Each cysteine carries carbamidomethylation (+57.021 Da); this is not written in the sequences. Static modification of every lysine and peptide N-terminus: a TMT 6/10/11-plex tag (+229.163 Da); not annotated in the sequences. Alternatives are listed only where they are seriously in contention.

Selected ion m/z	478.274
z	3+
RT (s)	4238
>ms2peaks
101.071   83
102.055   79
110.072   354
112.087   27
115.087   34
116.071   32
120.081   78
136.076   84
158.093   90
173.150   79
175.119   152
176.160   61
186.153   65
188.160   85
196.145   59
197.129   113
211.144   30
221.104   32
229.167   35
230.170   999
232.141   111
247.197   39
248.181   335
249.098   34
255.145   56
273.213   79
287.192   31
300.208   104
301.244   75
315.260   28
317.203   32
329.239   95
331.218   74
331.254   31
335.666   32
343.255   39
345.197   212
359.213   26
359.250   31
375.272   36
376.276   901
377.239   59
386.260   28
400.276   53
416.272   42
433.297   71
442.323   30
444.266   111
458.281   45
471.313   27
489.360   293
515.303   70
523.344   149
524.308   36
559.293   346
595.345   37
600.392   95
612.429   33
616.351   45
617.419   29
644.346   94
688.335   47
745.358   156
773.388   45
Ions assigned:
376.276	y1 +K
489.360	y2 +L
617.419	y3 +Q
345.197	b1 +D
444.266	b2 +V
559.293	b3 +D
688.335	b4 +E
745.358	b5 +G
359.250	y1-NH3
600.392	y3-NH3
317.203	a1
416.272	a2
101.071	immonium Q
102.055	immonium E
230.170	intact tag
Match: DVDEGAQLK 99%
Modified residues: only the fixed ones | Formula: C56[13C]8H107N13[15N]2O21 | Bond coverage: 8 of 8 | Neutral mass: 1431.800 Da | Residues the ladder does not order: none

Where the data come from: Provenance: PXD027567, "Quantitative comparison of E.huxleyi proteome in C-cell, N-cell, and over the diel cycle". The analysed material came from Emiliania huxleyi. Proteolysis: trypsin. Data were collected with HCD fragmentation on Q Exactive HF.